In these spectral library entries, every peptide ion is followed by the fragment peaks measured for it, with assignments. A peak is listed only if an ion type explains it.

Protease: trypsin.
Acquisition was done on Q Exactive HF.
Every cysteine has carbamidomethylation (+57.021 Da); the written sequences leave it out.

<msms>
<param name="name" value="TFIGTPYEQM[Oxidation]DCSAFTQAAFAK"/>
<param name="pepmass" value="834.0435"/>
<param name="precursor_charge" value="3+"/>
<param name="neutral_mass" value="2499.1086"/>
<mz_values>120.081 129.102 130.086 133.043 136.076 147.113 201.123 218.150 221.128 230.113 233.128 249.123 254.149 261.123 263.069 272.160 361.186 362.207 365.218 372.187 390.164 391.128 407.192 419.228 423.099 436.255 492.281 502.265 507.292 518.224 520.277 618.323 635.350 665.259 732.317 736.397 762.384 780.285 780.391 787.340 796.346 865.453 883.465 891.422 909.438 954.502 958.926 981.919 990.924 1019.480 1037.488 1041.536 1201.564 1299.558 1316.592 1399.623 1463.627 1591.681 1720.726</mz_values>
<intensity_values>316 359 59 46 69 138 70 266 1000 59 123 976 57 105 58 85 77 152 396 56 145 63 110 104 47 259 133 289 354 161 277 63 323 70 46 786 93 255 53 118 45 45 846 96 77 433 135 131 605 75 47 509 237 66 301 43 110 65 43</intensity_values>
<ion>"imm(F)" "y1-H2O" "y1-NH3" "imm(C(cam))" "imm(Y)" "y1" "y2-NH3" "y2" "a2" "internal TQ" "internal PY-CO" "b2" "y5^2+" "internal PY" "internal M[Oxidation]D" "internal IGT" "internal AAFA" "b3" "y3" "internal TQAA" "internal PYE" "internal QM[Oxidation]D" "internal SAFT" "b4" "internal M[Oxidation]DC" "y4" "a5" "b5-H2O" "y5" "internal PYEQ" "b5" "y6-NH3" "y6" "internal PYEQM[Oxidation]" "y13^2+" "y7" "b7-H2O" "internal PYEQM[Oxidation]D" "b7" "y14-H2O^2+" "y14^2+" "y8-H2O" "y8" "b8-H2O" "b8" "y9" "y17-CH4SO^2+" "y17-H2O^2+" "y17^2+" "b9-H2O" "b9" "y10" "y11" "b11" "y12" "y13-CH4SO" "y13" "y14" "y15"</ion>
</msms>
P(correct): 0.99